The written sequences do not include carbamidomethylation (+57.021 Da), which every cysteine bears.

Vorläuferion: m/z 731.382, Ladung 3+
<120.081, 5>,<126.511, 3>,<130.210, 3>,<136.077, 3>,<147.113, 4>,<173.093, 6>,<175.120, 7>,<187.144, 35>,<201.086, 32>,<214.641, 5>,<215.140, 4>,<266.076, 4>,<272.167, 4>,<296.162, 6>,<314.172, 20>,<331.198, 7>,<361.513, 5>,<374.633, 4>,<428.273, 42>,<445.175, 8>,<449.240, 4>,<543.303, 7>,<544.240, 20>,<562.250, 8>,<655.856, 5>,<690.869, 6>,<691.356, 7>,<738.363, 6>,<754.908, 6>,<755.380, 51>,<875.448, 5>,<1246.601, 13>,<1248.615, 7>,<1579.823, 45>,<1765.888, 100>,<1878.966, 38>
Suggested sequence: EALLGEAQAGAVIVDPN[+0.9840]DPRR
Match probability: 95%
Chemical formula: C93H154N28O33
Calculated monoisotopic mass: 2191.1233 Da
Matched intensity: 70%
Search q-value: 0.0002
Order taken from the database: E1-A2, G5-E6, A9-D15, P16-N17, P19-R20
Annotation:
y17: 1765.888
y6: 755.380
y15: 1579.823
y3: 428.273
y18: 1878.966
b2: 201.086
b3: 314.172
y1: 175.120
y4: 543.303
a2: 173.093
y13++: 690.869
y6-NH3: 738.363
b3-H2O: 296.162
y14++: 754.908
y3++: 214.641

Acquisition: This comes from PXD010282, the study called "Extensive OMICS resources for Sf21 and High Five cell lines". The study's record names Spodoptera frugiperda and Trichoplusia ni. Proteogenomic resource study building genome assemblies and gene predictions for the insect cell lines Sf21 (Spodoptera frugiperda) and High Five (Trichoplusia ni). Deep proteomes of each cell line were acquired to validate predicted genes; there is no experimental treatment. Recorded for this sample: strain: High Five; material: cells; extract: tryptic peptides, high pH reversed-phase prefractionated; method: MaxQuant Andromeda peak list, HCD FTMS. Digest: trypsin. Peaks come from MaxQuant's processed lists, in which most multiply charged fragments are given as 1+.